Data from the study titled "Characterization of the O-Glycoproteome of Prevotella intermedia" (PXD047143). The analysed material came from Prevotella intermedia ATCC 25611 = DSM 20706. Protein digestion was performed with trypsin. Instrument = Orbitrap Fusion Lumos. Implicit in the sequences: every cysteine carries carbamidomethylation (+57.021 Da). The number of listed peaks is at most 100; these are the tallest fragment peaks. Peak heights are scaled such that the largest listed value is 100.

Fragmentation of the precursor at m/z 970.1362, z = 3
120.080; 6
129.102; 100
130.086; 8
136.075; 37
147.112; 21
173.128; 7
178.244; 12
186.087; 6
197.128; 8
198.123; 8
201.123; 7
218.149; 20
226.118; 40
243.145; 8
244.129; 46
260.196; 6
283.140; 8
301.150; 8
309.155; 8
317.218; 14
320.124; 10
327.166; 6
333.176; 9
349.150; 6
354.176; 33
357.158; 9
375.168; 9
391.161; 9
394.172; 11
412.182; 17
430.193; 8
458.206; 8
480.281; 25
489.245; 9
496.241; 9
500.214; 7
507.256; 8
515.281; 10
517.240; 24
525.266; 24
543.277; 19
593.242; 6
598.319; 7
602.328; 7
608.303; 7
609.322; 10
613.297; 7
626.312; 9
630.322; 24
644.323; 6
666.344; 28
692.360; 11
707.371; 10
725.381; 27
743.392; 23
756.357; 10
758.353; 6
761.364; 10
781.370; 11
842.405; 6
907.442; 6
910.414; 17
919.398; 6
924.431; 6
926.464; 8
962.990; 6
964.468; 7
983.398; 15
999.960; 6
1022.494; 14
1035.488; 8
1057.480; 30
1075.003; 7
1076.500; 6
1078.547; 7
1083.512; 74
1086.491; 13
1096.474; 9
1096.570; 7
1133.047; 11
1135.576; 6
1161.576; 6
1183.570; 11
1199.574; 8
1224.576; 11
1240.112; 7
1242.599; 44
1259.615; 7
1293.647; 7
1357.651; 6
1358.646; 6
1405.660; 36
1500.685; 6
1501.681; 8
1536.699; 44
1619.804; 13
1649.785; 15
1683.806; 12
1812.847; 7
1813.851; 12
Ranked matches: {"EGN[Deamidated]KITVPAGQYIMYGKFEDGEYGIK": "95%"}
Modifications: deamidation on N3 | Elemental formula: C132H198N30O42S | Share of listed intensity explained: 70% | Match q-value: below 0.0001 | Observed mass: 2907.387 Da | Order not fixed by the main ion series: E1-K4, P8-Q11, G16-K17
Peak labels:
- 120.080: F immonium
- 129.102: y1-H2O
- 130.086: y1-NH3
- 136.075: Y immonium
- 147.112: y1
- 173.128: TV-CO internal
- 186.087: GQ internal
- 197.128: VP internal
- 201.123: TV internal
- 226.118: PAG internal
- 244.129: N[Deamidated]K internal
- 260.196: y2
- 301.150: GN[Deamidated]K internal
- 317.218: y3
- 349.150: GQY internal
- 354.176: PAGQ internal
- 412.182: b4-H2O
- 430.193: b4
- 480.281: y4
- 515.281: a5
- 517.240: PAGQY internal
- 525.266: b5-H2O
- 543.277: b5
- 609.322: y5
- 626.312: b6-H2O
- 630.322: b12^2+
- 644.323: b6
- 666.344: y6
- 725.381: b7-H2O
- 743.392: b7
- 781.370: y7
- 910.414: y8
- 926.464: b17^2+
- 964.468: precursor-NH3^3+
- 1057.480: y9
- 1075.003: y19-NH3^2+
- 1078.547: b11-H2O
- 1083.512: y19^2+
- 1096.570: b11
- 1133.047: y20^2+
- 1183.570: y21^2+
- 1224.576: y11-H2O
- 1240.112: y22^2+
- 1242.599: y11
- 1259.615: b12
- 1405.660: y12
- 1536.699: y13
- 1649.785: y14
- 1812.847: y15
- 1813.851: y15 13C